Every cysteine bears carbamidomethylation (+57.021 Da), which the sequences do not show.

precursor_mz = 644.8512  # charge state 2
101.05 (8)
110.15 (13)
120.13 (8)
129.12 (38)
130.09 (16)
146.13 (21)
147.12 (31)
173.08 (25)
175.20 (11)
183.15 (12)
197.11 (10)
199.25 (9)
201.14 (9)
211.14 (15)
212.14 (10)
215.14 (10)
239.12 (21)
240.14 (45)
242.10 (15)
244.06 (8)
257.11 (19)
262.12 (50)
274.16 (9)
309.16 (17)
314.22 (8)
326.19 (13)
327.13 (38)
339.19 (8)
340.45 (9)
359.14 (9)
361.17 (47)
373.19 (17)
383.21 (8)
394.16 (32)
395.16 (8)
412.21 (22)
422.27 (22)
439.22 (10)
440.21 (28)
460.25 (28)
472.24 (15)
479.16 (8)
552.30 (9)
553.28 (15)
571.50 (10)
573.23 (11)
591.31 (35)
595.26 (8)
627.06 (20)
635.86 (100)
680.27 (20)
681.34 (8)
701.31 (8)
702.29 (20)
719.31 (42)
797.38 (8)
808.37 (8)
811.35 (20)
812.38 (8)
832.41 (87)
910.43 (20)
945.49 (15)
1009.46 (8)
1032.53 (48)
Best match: QQSILQMVVDK
Confidence: 0.99
Elemental formula: C55H97N15O18S | Precursor mass error: +1.7 ppm | Backbone bonds with an ion: 9 of 10
Peak assignments:
101.05 (8) = a1
110.15 (13) = ?
120.13 (8) = ?
129.12 (38) = y1-H2O
130.09 (16) = ?
146.13 (21) = ?
147.12 (31) = y1
173.08 (25) = ?
175.20 (11) = ?
183.15 (12) = ?
197.11 (10) = ?
199.25 (9) = ?
201.14 (9) = ?
211.14 (15) = ?
212.14 (10) = ?
215.14 (10) = ?
239.12 (21) = b2-H2O
240.14 (45) = b2-NH3
242.10 (15) = ?
244.06 (8) = y2-H2O
257.11 (19) = b2
262.12 (50) = y2
274.16 (9) = ?
309.16 (17) = ?
314.22 (8) = ?
326.19 (13) = b3-H2O
327.13 (38) = b3-NH3
339.19 (8) = ?
340.45 (9) = ?
359.14 (9) = ?
361.17 (47) = y3
373.19 (17) = ?
383.21 (8) = ?
394.16 (32) = ?
395.16 (8) = ?
412.21 (22) = ?
422.27 (22) = ?
439.22 (10) = b4-H2O
440.21 (28) = b4-NH3
460.25 (28) = y4
472.24 (15) = ?
479.16 (8) = ?
552.30 (9) = b5-H2O
553.28 (15) = b5-NH3
571.50 (10) = ?
573.23 (11) = ?
591.31 (35) = y5
595.26 (8) = ?
627.06 (20) = ?
635.86 (100) = precursor-H2O(2+)
680.27 (20) = b6-H2O
681.34 (8) = ?
701.31 (8) = y6-H2O
702.29 (20) = y6-NH3
719.31 (42) = y6
797.38 (8) = ?
808.37 (8) = ?
811.35 (20) = b7-H2O
812.38 (8) = ?
832.41 (87) = y7
910.43 (20) = b8-H2O
945.49 (15) = y8
1009.46 (8) = b9-H2O
1032.53 (48) = y9

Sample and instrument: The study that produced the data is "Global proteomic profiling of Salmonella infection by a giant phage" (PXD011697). Taxonomy: Salmonella phage SPN3US. Sample conditions: material: cells; medium: M9CA medium with glucose. Proteolysis was carried out with trypsin. MS/MS acquired on Orbitrap Fusion Lumos. Fragment tolerance: 0.5 m/z.